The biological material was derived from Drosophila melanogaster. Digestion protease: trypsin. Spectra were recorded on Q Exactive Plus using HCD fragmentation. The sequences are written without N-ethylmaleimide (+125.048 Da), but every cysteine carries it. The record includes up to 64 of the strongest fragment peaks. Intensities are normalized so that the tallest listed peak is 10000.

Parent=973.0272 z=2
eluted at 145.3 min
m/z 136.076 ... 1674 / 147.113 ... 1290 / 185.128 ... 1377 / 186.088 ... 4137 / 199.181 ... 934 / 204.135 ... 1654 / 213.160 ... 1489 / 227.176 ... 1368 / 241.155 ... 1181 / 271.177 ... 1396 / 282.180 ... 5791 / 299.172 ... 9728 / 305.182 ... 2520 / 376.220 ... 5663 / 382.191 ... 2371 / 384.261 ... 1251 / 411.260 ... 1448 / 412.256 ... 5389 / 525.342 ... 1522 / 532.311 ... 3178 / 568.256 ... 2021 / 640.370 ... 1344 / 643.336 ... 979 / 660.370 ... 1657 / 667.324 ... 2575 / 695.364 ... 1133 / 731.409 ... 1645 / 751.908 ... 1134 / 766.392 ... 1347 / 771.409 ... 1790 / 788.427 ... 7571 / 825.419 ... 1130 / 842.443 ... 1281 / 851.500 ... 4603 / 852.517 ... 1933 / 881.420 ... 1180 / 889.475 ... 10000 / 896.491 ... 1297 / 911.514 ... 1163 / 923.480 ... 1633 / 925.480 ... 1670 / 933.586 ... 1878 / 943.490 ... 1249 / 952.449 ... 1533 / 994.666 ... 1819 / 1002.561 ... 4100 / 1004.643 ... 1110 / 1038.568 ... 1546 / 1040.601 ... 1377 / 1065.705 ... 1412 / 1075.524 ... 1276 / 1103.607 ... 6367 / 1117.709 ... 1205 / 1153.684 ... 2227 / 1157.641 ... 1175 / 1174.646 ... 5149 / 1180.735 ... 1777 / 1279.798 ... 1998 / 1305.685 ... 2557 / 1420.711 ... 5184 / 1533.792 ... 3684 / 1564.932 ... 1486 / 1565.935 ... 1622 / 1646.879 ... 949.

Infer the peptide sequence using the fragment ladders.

A neutral mass of 1944.040 Da follows from the precursor at m/z 973.0272 with charge 2+.

y ladder as read from the C-terminus, with water plus a proton (19.018) as the base:
y1 147.113: +128.095 = K
y2 204.135: +57.022 = G
y3 305.182: +101.047 = T
y4 376.220: +71.038 = A
y(n) 532.311: +156.091 = possibly R, or G + V
y(n) 660.370: +128.059 = Q
y(n) 731.409: +71.039 = A
y(n) 788.427: +57.018 = G
y(n) 889.475: +101.048 = T
y(n) 1002.561: +113.086 = L/I
y(n) 1103.607: +101.046 = T
y(n) 1174.646: +71.039 = A
y(n) 1305.685: +131.039 = M
y(n) 1420.711: +115.026 = D
y(n) 1533.792: +113.081 = L/I
y(n) 1646.879: +113.087 = L/I
Remaining mass between the last y ion and MH+: 298.17 = a gap, not read here

b series, reading in from the N-terminus, initial value a proton (1.007):
b2 186.088: +185.081 = possibly A + N, or G + Q
b3 299.172: +113.084 = L/I
b4 412.256: +113.084 = L/I
b5 525.342: +113.086 = L/I
b6 640.370: +115.028 = D
b7 771.409: +131.039 = M
b8 842.443: +71.034 = A
b9 943.490: +101.047 = T

The steps fix [gap 185.081]LLLDMATLTGAQ[gap 156.091]ATGK, where a mass stands for residues that they leave open. L is written for L/I.

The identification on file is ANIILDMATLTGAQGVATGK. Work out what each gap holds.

185.081: AN, 185.080 by calculation
156.091: GV, 156.090 by calculation
Peptide mass: 1944.035 Da (calculated).

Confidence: 0.99
Assignments: 147.113 = y(1), 186.088 = b(2), 199.181 = int(II-CO), 204.135 = y(2), 227.176 = int(II), 271.177 = a(3), 299.172 = b(3), 305.182 = y(3), 376.220 = y(4), 384.261 = a(4), 412.256 = b(4), 525.342 = b(5), 532.311 = y(6), 640.370 = b(6), 643.336 = y(7)-NH3, 660.370 = y(7), 731.409 = y(8), 771.409 = b(7), 788.427 = y(9), 825.419 = b(8)-NH3, 842.443 = b(8), 889.475 = y(10), 925.480 = b(9)-H2O, 943.490 = b(9), 1002.561 = y(11), 1038.568 = b(10)-H2O, 1103.607 = y(12), 1174.646 = y(13), 1305.685 = y(14), 1420.711 = y(15), 1533.792 = y(16), 1646.879 = y(17)